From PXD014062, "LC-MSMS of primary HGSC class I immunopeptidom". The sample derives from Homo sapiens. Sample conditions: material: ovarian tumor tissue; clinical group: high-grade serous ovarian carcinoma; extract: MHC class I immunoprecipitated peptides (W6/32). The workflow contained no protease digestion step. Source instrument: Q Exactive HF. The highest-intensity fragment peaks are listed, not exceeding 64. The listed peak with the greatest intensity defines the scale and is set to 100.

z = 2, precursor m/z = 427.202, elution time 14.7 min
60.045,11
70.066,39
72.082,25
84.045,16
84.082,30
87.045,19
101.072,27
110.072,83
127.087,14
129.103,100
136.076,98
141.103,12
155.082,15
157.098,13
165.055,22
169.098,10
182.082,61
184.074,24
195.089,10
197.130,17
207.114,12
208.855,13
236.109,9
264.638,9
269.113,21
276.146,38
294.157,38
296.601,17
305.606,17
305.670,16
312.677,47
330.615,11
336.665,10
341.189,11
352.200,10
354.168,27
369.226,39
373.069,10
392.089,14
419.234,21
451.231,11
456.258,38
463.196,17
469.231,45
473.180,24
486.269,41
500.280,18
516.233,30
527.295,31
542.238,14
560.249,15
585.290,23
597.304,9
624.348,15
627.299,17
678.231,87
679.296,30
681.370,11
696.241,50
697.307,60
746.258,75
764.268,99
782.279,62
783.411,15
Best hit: GVHPHGSY, 99%
Mods: none; Molecular formula: C38H52N12O11; Calculated monoisotopic mass: 852.3879 Da; Matched intensity: 38%; Bonds covered: 6 of 7; Measured neutral mass: 852.389 Da; Order taken from the database: G1-V2
Identified fragments: {"a2": 129.103, "imm(Y)": 136.076, "imm(H)": 110.072, "y1": 182.082, "y6": 697.307, "imm(P)": 70.066, "b3-H2O": 276.146, "b3": 294.157, "y6-H2O": 679.296, "imm(V)": 72.082, "b6": 585.290, "y2": 269.113, "y4": 463.196, "y5": 560.249, "y5-H2O": 542.238, "b2": 157.098, "imm(S)": 60.045, "b7++": 336.665, "b5++": 264.638}